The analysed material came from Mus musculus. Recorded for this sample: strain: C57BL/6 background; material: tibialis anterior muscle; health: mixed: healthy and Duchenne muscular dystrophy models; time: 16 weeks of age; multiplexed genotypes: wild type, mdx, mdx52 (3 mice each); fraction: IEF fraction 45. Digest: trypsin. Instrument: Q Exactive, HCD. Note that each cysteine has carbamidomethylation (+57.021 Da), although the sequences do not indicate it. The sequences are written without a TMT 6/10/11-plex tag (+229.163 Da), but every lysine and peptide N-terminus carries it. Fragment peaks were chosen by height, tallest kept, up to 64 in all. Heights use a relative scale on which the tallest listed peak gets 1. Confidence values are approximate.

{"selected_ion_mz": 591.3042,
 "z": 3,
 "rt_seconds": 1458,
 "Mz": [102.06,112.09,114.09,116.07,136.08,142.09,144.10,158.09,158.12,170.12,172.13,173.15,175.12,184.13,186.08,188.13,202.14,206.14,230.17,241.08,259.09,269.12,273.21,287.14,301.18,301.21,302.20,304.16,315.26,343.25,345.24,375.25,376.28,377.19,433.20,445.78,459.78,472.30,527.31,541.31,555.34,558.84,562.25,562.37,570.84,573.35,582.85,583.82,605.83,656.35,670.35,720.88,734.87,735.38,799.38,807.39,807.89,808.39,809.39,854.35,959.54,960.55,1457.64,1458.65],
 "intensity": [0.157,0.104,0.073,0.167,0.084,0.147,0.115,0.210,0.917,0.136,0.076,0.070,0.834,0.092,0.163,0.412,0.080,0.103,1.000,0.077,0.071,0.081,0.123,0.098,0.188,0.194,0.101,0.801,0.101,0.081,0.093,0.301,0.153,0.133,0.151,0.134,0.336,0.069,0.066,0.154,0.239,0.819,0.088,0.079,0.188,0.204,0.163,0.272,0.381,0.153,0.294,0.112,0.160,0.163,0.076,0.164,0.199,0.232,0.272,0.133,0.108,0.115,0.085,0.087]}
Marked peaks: y1 +R (175.12) | y2 +E (304.16) | y3 +E (433.20) | y4 +E (562.25) | y6 +YE (854.35) | b1 +A (301.21) | b4++ +MKE (459.78) | b5++ +Y (541.31) | b6++ +E (605.83) | b7++ +E (670.35) | b8++ +E (734.87) | y1-NH3 (158.09) | y2-NH3 (287.14) | a1 (273.21) | imm(E) (102.06) | imm(R-NH3) (112.09) | imm(Y) (136.08) | intact tag (230.17) | b8++ M+1 (735.38)
Peptide candidates:
1) AMKEYEEEER [99%]
Modifications: only the fixed ones
Elemental formula: C70[13C]8H124N16[15N]2O26S
Calculated mass: 1770.8864 Da
Intensity explained: 41%
Cleavages seen: 7 of 9
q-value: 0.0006